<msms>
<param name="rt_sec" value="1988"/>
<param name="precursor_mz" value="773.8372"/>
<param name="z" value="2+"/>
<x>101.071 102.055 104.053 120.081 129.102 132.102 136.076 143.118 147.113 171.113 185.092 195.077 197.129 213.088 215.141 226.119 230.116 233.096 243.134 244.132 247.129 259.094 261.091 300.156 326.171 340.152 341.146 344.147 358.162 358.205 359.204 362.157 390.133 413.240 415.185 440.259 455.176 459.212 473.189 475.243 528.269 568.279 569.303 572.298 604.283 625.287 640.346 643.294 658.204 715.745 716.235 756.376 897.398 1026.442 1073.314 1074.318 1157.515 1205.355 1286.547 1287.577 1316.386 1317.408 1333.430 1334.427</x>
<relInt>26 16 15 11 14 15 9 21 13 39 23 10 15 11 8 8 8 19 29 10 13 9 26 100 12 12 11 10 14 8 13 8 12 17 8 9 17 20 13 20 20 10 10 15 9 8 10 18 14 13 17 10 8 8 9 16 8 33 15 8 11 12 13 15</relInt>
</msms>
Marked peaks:
m/z 102.055: imm. E
m/z 104.053: imm. M
m/z 120.081: imm. F
m/z 132.102: y1
m/z 136.076: imm. Y
m/z 233.096: a2
m/z 243.134: y2-H2O
m/z 261.091: b2
m/z 390.133: b3
m/z 1157.515: y9
Candidate sequences: {"MEEEAEKYFEEI": "tentative"}
Measured neutral mass: 1545.660 Da

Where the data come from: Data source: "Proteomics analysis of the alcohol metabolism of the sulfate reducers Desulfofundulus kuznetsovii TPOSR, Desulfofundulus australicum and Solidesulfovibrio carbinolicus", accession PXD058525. Experimental condition: organism: Desulfofundulus kuznetsovii; strain: TPOSR; material: cells; genotype: wild type; treatment: electron donor: butanol; dose: 5 mM; medium: sulfate basal medium with cobalt and vitamin B12; time: mid-exponential phase; setting: 55 °C. The digestion used trypsin. Instrument: Orbitrap Exploris 480; fragmentation: HCD.